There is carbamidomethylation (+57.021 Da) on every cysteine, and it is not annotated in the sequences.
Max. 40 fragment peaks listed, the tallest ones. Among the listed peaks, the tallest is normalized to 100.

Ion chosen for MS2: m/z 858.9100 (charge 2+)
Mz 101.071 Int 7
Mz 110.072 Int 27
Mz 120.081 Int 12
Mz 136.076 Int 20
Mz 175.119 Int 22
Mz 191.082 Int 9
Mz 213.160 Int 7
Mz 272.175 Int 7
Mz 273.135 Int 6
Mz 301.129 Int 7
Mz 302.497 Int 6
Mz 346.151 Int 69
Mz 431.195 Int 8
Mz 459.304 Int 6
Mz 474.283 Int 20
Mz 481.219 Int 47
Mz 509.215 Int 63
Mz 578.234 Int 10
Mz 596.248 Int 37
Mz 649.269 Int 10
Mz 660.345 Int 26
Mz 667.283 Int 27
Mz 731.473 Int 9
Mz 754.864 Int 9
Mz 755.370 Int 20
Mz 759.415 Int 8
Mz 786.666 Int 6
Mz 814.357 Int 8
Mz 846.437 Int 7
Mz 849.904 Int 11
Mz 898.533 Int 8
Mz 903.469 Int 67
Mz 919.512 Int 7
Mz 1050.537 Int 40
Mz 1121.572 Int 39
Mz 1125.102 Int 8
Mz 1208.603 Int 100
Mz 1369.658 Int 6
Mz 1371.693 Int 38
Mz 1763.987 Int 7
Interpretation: (pyro)-QPHYSAFGSVGEWLR - firm
Residues whose order the peaks leave open: Q1-P2, G11-E12, W13-L14
Identified fragments:
175.119 y1
474.283 y3
660.345 y5
759.415 y6
846.437 y7
903.469 y8
1050.537 y9
1121.572 y10
1208.603 y11
754.864 y13(2+)
346.151 b3
509.215 b4
596.248 b5
667.283 b6
814.357 b7
191.082 b2-H2O
578.234 b5-H2O
649.269 b6-H2O
481.219 a4
849.904 precursor-H2O(2+)
273.135 internal-HY-CO
301.129 internal-HY
101.071 Imm-Q
110.072 Imm-H
120.081 Imm-F
136.076 Imm-Y

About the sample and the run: The sample comes from Homo sapiens. Experimental condition: strain: MCF7; material: cell line. Digest: trypsin. Fragmentation mode: HCD.